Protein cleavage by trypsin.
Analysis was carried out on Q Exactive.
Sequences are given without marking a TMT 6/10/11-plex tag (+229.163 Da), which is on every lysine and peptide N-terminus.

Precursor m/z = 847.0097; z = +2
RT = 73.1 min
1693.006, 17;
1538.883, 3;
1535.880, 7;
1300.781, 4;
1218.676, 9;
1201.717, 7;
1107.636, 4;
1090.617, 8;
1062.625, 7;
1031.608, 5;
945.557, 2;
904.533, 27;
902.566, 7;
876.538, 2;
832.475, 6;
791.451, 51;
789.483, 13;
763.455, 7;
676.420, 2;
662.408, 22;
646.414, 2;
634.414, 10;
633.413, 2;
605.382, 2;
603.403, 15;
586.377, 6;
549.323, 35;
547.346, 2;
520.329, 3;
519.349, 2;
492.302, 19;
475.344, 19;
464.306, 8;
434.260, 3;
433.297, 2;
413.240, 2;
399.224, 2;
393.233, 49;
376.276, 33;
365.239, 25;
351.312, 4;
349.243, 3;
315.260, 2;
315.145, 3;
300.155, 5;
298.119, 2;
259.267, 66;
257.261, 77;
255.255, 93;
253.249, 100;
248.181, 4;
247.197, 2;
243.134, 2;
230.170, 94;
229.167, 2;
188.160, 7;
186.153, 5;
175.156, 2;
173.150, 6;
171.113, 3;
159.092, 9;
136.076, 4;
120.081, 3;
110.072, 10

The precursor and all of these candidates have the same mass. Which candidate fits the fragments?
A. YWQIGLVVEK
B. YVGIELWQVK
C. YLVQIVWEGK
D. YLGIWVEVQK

Best fit: B
Matched b and y ions stand at 3 for A, 16 for B, 5 for C and 6 for D.

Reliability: 0.99
Peak identities: 136.076 [Imm-Y]; 159.092 [Imm-W]; 230.170 [intact tag]; 300.155 [int(GIE)]; 365.239 [a1]; 376.276 [y1]; 393.233 [b1]; 399.224 [int(VGIE)]; 413.240 [int(GIEL)]; 464.306 [a2]; 475.344 [y2]; 492.302 [b2]; 549.323 [b3]; 586.377 [y3-NH3]; 603.403 [y3]; 634.414 [a4]; 662.408 [b4]; 763.455 [a5]; 789.483 [y4]; 791.451 [b5]; 876.538 [a6]; 902.566 [y5]; 904.533 [b6]; 1031.608 [y6]; 1062.625 [a7]; 1090.617 [b7]; 1201.717 [y8]; 1218.676 [b8]; 1300.781 [y9]; 1693.006 [precursor]